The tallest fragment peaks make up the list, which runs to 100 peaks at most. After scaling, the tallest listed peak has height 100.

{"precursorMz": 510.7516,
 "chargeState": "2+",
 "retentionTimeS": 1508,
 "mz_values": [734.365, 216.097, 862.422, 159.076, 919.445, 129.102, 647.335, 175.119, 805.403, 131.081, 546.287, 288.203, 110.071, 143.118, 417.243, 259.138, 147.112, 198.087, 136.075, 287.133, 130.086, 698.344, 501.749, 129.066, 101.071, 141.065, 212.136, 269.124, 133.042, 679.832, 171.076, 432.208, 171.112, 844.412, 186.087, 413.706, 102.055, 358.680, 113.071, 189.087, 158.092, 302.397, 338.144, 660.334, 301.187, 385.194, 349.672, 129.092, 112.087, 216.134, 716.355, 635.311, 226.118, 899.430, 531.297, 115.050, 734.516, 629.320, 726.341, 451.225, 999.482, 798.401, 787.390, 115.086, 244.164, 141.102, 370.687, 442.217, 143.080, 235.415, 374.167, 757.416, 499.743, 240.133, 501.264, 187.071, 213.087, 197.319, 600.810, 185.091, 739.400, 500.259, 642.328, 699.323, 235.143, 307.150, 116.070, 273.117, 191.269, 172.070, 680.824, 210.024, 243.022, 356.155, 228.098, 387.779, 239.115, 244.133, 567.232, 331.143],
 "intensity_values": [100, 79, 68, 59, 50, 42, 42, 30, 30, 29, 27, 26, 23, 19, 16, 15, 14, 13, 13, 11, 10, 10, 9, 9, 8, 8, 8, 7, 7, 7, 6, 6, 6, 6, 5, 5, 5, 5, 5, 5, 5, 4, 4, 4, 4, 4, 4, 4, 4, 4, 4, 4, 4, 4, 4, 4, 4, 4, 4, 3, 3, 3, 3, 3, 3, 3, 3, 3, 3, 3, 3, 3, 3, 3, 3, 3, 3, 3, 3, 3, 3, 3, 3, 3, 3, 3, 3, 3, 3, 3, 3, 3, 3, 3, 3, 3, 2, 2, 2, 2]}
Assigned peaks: [(101.07, "internal-GA-28"), (102.06, "imm E"), (112.09, "imm R-17"), (115.05, "internal-GG"), (129.07, "internal-GA"), (131.08, "a2"), (141.07, "b2-18"), (158.09, "y1-17"), (159.08, "b2"), (171.08, "internal-ST-18"), (175.12, "y1"), (186.09, "internal-GGA"), (189.09, "internal-ST"), (198.09, "b3-18"), (216.10, "b3"), (259.14, "a4"), (269.12, "b4-18"), (273.12, "internal-GGAS"), (287.13, "b4"), (288.20, "y2"), (356.16, "b5-18"), (358.68, "y6-18^2"), (374.17, "b5"), (417.24, "y3"), (451.23, "y9-18^2"), (501.75, "precursor-18^2"), (546.29, "y4"), (629.32, "y5-18"), (647.34, "y5"), (716.36, "y6-18"), (734.37, "y6"), (787.39, "y7-18"), (805.40, "y7"), (844.41, "y8-18"), (862.42, "y8"), (919.45, "y9")]
Candidate: TGGASTEELR
Confidence: 99%
Alternative assignments: -
PTMs: none
Theoretical neutral mass: 1019.4884 Da
Error: +0.3 ppm
Matched intensity: 68%
Cleavages seen: 9 of 9
From protein: VPS10 domain-containing receptor SorCS3 (Sorcs3, Q8VI51)
Stretches of unproven order: none

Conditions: Organisms in this study: Mus musculus and Rattus norvegicus. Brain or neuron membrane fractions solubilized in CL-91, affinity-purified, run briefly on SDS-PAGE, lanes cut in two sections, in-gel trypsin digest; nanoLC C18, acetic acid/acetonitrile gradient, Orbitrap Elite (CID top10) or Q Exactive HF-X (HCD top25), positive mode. Experimental condition: material: brain membrane fraction; treatment: none (input membranes); method: Q Exactive HF-X, HCD top25. Protein digestion was performed with trypsin. Fragmentation technique: HCD.